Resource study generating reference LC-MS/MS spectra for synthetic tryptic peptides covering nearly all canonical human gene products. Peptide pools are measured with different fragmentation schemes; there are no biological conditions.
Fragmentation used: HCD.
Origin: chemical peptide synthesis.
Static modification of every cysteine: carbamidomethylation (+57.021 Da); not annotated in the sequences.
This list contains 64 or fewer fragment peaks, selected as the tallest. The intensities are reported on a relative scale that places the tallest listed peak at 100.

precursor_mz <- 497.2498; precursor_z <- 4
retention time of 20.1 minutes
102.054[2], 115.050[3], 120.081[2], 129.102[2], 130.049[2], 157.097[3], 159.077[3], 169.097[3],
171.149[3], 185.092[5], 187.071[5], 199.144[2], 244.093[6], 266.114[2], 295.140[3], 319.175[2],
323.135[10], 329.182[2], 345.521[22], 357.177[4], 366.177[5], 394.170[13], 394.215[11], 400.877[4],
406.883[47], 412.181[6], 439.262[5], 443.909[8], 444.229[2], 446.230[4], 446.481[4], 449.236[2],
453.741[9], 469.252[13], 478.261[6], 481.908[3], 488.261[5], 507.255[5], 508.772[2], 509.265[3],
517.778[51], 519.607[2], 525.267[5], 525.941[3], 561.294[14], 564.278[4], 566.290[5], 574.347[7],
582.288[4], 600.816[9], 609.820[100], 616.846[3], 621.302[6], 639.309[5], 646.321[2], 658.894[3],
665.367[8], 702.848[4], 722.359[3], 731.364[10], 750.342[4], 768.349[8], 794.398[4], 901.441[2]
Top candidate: EGPGALGGEPSPPTHSPSRR
Match probability: 90%
Mods: none
Cleavages seen: 9 of 19
Precursor neutral mass: 1984.970 Da
Stretches of unproven order: E1-G2, P3-A5, P13-R20
Assigned peaks:
469.252,y8^2
517.778,y9^2
345.521,y9^3
561.294,y10^2
609.820,y11^2
406.883,y11^3
702.848,y13^2
731.364,y14^2
187.071,b2
412.181,b5
525.267,b6
582.288,b7
639.309,b8
768.349,b9
508.772,y9-H2O^2
509.265,y9-NH3^2
600.816,y11-H2O^2
266.114,b3-H2O
323.135,b4-H2O
394.170,b5-H2O
507.255,b6-H2O
564.278,b7-H2O
621.302,b8-H2O
750.342,b9-H2O
102.054,a1
159.077,a2
115.050,internal GG
157.097,internal PS-CO
185.092,internal PS
244.093,internal GGE
357.177,internal LGGE